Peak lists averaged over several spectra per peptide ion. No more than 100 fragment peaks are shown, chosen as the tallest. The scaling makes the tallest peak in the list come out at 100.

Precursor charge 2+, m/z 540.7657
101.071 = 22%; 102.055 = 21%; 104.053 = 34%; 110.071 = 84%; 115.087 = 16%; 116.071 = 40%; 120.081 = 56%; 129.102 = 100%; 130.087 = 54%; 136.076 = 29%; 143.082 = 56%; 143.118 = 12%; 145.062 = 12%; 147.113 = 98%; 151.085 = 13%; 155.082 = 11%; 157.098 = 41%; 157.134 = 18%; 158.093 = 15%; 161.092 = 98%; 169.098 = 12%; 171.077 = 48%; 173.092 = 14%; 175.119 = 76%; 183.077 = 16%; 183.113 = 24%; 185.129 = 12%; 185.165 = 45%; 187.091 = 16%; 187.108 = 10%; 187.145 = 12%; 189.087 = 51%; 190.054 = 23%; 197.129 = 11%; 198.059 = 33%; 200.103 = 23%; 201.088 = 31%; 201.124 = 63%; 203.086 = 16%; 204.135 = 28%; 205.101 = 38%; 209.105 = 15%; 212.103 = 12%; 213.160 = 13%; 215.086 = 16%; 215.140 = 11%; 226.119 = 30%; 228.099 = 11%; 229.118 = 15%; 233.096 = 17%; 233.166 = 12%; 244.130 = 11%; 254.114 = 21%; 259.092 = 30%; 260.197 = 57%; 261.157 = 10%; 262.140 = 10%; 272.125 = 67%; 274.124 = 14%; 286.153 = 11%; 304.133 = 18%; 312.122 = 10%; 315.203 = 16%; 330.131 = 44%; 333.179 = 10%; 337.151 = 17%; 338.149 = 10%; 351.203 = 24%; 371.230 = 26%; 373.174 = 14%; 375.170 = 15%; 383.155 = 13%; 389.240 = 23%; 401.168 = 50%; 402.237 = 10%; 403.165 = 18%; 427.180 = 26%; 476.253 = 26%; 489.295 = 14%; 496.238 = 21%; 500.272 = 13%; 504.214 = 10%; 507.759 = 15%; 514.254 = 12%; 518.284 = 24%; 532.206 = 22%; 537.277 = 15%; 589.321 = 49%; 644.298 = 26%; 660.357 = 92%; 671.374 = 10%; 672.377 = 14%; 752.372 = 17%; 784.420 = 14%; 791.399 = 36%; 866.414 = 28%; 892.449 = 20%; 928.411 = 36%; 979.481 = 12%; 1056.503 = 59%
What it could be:
  TSTMAAEEIK - 99%
Mods: none
Matched intensity: 40%
Backbone bonds with an ion: 9 of 9
Protein: PTS system galactitol-specific EIIB component (gatB, P37188)
Residues the ladder does not order: none
Marked peaks:
129.102	y1-H2O
161.092	a2
147.113	y1
660.357	y6
272.125	b3-H2O
260.197	y2
130.087	y1-NH3
189.087	b2
401.168	int. AAEE
589.321	y5
171.077	b2-H2O
330.131	int. AEE
791.399	y7
104.053	immonium M
371.230	y3-H2O
518.284	y4
389.240	y3
102.055	immonium E
892.449	y8
304.133	int. TMA
403.165	b4-H2O
375.170	int. TMAA
274.124	int. MAA
500.272	y4-H2O
979.481	y9
312.122	int. AEE-H2O
262.140	a3

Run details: Species sampled: Escherichia coli. Fragmentation was carried out by HCD.